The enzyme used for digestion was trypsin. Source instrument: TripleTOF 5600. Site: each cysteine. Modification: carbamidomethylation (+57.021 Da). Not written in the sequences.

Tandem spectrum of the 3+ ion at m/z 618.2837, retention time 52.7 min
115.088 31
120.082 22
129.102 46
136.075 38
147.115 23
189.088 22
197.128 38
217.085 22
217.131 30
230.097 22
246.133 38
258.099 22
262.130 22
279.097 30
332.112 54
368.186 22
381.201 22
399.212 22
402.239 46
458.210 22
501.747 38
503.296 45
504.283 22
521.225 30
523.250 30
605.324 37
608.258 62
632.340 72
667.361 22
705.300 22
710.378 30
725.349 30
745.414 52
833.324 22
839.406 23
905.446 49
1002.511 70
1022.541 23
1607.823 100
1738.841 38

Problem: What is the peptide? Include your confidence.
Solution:
- TDDYLDQPCIETINR, confident, 99%

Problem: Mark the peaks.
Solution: 136.075: imm(Y); 189.088: a2; 217.085: b2; 279.097: internal DY; 332.112: b3; 402.239: y3; 501.747: y8^2; 503.296: y4; 608.258: b5; 632.340: y5; 745.414: y6; 833.324: b7-H2O; 905.446: y7; 1002.511: y8